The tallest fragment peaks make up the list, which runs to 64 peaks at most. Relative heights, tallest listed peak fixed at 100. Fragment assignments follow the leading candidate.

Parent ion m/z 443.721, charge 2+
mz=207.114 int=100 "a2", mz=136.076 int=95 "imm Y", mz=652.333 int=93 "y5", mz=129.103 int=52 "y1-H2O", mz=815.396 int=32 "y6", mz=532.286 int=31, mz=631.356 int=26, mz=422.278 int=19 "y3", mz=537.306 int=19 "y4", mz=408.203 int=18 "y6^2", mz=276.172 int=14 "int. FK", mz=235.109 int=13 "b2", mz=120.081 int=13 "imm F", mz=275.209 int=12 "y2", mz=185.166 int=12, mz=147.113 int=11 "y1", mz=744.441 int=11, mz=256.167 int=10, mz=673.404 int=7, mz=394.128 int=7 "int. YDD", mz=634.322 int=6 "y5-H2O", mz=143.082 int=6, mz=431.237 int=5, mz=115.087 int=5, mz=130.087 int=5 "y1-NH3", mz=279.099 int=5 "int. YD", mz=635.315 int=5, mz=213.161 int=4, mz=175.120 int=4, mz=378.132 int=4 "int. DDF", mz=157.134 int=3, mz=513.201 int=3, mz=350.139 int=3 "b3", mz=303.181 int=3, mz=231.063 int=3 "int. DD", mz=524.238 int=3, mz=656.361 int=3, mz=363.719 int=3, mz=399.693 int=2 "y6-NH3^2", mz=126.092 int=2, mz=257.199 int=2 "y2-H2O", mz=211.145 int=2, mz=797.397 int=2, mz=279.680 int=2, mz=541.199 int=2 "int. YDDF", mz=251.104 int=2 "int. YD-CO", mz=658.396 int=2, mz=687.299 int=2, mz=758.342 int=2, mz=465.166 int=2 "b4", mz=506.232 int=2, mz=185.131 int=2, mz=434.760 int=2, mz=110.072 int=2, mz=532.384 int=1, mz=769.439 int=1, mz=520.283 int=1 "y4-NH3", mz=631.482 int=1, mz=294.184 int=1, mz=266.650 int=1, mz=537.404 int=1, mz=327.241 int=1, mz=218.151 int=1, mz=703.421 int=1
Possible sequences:
1. AYDDFKK: high, 99%
Calculated mass: 885.4232 Da; Explained intensity: 75%; Bonds covered: 6 of 6; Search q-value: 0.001

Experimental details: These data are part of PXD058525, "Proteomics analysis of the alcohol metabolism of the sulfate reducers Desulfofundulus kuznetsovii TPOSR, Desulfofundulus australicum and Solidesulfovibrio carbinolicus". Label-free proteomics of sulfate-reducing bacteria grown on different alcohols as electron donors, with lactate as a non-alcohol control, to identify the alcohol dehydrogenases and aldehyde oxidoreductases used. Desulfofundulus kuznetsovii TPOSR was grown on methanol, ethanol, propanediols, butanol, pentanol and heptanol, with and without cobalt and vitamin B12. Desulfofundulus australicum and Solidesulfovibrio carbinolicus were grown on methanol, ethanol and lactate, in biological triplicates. Sample conditions: material: cells; genotype: wild type; treatment: electron donor: ethanol; dose: 20 mM; medium: sulfate basal medium with cobalt and vitamin B12; time: mid-exponential phase. Proteolysis was carried out with trypsin. Fragmentation was carried out by HCD, with Orbitrap Exploris 480 as the instrument.